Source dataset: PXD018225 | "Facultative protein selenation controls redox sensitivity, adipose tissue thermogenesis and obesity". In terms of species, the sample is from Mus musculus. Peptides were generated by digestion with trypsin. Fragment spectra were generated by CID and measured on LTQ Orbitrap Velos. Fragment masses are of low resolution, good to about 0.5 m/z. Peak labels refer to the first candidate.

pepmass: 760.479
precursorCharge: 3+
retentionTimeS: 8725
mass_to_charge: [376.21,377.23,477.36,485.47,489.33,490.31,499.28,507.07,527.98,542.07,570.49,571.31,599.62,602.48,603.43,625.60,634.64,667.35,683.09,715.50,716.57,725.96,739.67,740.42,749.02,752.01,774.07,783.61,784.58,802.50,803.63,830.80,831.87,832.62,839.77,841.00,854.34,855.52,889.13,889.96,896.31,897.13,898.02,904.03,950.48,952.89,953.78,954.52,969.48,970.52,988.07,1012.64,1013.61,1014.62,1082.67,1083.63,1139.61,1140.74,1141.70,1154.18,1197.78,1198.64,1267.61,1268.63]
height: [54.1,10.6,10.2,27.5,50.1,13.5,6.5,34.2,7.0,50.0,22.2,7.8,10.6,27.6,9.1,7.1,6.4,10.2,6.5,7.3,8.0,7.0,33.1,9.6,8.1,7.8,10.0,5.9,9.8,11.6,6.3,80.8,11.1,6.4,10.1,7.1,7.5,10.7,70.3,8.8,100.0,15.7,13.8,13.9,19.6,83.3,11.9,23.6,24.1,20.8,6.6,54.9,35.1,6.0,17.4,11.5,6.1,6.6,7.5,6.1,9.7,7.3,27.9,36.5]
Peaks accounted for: y(1)+ (376.21), y(2)+ (489.33), y(3)+ (602.48), y(4)+ (715.50), y(5)+ (802.50), y(7)+ (1012.64), y(7)++ (507.07), y(8)+ (1140.74), y(9)+ (1197.78), y(9)++ (599.62), b(3)+ (499.28), b(7)+ (855.52), b(9)+ (969.48), b(9)++ (485.47), b(10)+ (1082.67), b(10)++ (542.07), b(11)+ (1139.61), b(11)++ (570.49), b(12)+ (1267.61), b(13)++ (683.09), b(14)++ (739.67), b(16)++ (839.77), b(17)++ (896.31), b(18)++ (952.89), y(5)-H2O+ (784.58), b(15)-H2O++ (774.07), y(1)+ M+1 (377.23), y(2)+ M+1 (490.31), y(3)+ M+1 (603.43), y(5)+ M+1 (803.63), y(7)+ M+1 (1013.61), b(10)+ M+1 (1083.63), y(9)+ M+1 (1198.64)
Ranked matches:
1) (+229.16)-VAVLGAS(+27.99)GGIGQPLSLLLK(+229.16) - fairly high, 85%
Calculated mass: 2278.4030 Da
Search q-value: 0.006
Source protein: Malate dehydrogenase, mitochondrial (Mdh2, P08249)
Organism: Mus musculus
Measured neutral mass: 2278.415 Da
Residues the ladder does not order: V1-V3, L4-S7